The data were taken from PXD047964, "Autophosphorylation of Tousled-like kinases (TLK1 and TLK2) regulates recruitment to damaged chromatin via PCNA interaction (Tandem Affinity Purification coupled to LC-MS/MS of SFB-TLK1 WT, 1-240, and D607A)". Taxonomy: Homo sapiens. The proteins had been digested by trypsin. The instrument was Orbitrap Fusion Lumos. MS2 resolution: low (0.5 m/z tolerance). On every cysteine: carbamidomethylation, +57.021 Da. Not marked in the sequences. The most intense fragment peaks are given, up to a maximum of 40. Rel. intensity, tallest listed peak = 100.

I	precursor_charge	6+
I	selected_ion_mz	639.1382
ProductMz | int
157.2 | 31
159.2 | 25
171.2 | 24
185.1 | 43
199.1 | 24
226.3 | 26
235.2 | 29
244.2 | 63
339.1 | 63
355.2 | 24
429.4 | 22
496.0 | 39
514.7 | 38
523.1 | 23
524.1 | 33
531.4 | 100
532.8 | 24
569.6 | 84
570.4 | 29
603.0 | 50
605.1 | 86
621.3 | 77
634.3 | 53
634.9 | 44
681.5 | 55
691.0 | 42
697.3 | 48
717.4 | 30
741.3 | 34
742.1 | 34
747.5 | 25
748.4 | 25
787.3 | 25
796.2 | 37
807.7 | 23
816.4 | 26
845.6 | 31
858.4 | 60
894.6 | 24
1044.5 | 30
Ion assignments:
  244.2 y2+
  681.5 y6+
  496.0 y9++
  569.6 y10++
  605.1 y11++
  796.2 y15++
  185.1 b2+
  226.3 y2-H2O+
  355.2 y3-NH3+
  523.1 b10-H3PO4++
  157.2 a2+
What it could be:
- SPQNSHSHST[Phospho]PSSSVRPNSPSPTALAFGDHPIVQPK isolated at M+1 | long shot
- SPQNSHS[Phospho]HSTPSSSVRPNSPSPTALAFGDHPIVQPK isolated at M+1 | long shot
- SPQNSHSHSTPSSSVRPNS[Phospho]PSPTALAFGDHPIVQPK isolated at M+1 | long shot
- SPQNS[Phospho]HSHSTPSSSVRPNSPSPTALAFGDHPIVQPK isolated at M+1 | long shot